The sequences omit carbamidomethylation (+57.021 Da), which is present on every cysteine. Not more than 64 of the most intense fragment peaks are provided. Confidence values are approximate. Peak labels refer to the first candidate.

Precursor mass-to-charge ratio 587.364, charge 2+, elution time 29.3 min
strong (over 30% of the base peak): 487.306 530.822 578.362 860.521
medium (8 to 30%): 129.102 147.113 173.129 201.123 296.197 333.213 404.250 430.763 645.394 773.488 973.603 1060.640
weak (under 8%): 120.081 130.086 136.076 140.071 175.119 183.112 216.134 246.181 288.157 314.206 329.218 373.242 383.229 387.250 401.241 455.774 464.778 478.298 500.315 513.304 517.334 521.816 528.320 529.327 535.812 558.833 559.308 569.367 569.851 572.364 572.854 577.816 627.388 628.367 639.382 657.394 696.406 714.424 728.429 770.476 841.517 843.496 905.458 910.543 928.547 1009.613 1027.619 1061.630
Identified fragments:
  147.113 y1 +K
  246.181 y2 +V
  333.213 y3 +S
  404.250 y4 +A
  517.334 y5 +L
  645.394 y6 +Q
  773.488 y7 +K
  387.250 y7(2+)
  860.521 y8 +S
  430.763 y8(2+)
  973.603 y9 +I
  487.306 y9(2+)
  1060.640 y10 +S
  530.822 y10(2+)
  201.123 b2 +IS
  314.206 b3 +I
  401.241 b4 +S
  657.394 b6 +KQ
  770.476 b7 +L
  841.517 b8 +A
  928.547 b9 +S
  464.778 b9(2+)
  1027.619 b10 +V
  129.102 y1-18
  130.086 y1-17
  627.388 y6-18
  628.367 y6-17
  843.496 y8-17
  478.298 y9-18(2+)
  521.816 y10-18(2+)
  183.112 b2-18
  296.197 b3-18
  383.229 b4-18
  639.382 b6-18
  910.543 b9-18
  455.774 b9-18(2+)
  1009.613 b10-18
  173.129 a2
  373.242 a4
  578.362 p-18(2+)
  216.134 int(SK)
  288.157 int(SIS)
  329.218 int(ISK)
ID: ISISKQLASVK (99%)
Calculated mass: 1172.7129 Da | Share of listed intensity explained: 93% | Bond coverage: 10 of 10

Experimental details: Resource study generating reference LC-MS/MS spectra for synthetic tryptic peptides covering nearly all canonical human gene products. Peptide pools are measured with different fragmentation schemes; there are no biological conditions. Conditions of this sample: run type: standard. Fragmentation: HCD. Sample: chemically synthesised peptides.